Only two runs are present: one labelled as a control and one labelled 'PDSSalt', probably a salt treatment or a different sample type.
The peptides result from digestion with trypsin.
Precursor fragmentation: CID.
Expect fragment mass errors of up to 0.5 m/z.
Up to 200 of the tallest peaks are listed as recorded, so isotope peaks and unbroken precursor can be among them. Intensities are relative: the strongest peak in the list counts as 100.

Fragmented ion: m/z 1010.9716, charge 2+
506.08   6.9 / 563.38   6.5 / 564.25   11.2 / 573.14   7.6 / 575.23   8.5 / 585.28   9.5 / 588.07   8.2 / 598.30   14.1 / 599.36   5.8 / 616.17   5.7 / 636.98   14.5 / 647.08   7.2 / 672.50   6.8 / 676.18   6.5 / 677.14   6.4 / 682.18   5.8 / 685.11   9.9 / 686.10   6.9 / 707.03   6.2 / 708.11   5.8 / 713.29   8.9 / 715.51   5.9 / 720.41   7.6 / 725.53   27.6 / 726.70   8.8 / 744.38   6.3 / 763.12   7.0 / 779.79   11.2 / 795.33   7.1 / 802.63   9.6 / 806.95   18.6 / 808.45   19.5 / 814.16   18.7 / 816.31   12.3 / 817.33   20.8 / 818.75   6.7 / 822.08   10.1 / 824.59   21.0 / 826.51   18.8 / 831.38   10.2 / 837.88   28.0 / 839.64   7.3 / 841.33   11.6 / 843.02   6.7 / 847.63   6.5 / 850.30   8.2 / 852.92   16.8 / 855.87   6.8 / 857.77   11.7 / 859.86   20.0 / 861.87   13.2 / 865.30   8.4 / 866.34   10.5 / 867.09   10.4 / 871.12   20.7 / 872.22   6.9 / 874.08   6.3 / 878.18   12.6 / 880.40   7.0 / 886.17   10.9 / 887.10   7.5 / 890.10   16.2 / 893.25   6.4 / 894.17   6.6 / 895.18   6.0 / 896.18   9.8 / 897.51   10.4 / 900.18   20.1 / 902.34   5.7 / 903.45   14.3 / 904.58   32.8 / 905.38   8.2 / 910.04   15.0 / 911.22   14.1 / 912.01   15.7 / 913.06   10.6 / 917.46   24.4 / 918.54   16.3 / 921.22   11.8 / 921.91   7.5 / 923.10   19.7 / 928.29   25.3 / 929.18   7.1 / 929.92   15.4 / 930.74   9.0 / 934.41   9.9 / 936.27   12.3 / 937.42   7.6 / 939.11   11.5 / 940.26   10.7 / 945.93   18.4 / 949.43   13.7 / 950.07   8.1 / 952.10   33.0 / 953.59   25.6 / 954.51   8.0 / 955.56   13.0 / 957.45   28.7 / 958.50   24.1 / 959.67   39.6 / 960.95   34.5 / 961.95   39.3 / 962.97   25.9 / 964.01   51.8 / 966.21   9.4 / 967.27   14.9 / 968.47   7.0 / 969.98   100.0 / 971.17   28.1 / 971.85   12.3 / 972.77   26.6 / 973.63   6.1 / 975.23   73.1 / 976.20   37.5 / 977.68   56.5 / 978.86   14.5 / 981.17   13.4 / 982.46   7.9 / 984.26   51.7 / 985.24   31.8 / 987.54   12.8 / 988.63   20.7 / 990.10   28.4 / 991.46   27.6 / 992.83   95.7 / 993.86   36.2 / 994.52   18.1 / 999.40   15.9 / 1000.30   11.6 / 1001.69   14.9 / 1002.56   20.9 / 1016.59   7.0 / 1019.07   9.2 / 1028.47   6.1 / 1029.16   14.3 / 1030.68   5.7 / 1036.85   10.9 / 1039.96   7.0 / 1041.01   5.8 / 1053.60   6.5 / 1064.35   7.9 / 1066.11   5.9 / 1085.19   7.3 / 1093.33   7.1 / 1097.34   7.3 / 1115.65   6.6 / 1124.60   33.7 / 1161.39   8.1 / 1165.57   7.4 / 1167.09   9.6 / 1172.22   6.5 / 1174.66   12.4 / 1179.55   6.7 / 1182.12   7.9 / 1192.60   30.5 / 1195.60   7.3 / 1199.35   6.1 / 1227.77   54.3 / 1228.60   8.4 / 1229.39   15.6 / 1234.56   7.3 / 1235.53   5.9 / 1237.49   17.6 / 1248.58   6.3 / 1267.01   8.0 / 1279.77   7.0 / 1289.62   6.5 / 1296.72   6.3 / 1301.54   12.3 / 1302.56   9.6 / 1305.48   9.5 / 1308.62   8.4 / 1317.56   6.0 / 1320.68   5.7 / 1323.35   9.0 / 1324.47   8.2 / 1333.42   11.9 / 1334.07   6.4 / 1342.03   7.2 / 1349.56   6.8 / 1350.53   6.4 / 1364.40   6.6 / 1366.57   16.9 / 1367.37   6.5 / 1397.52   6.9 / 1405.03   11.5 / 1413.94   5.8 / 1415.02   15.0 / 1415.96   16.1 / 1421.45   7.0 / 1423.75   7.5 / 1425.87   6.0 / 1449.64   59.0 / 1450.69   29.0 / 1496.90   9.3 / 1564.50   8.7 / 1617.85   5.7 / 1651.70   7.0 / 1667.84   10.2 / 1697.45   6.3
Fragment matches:
598.30,y5
713.29,y6
977.68,y8
1124.60,y9
1237.49,y10
1449.64,y12
1651.70,y14
904.58,y16++
897.51,b9
1308.62,b12
1423.75,b13
880.40,b9-NH3
599.36,y5 isotope
978.86,y8 isotope
1450.69,y12 isotope
Best hit: NVGVSDPDIFYTDQHGTR
ID confidence: 0.99
Modified residues: none
Mass error: +0.0 ppm
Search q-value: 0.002
Observed mass: 2019.929 Da
Residues whose order the peaks leave open: N1-V2, G3-V4, S5-D6, P7-D8, Y11-T12, Q14-R18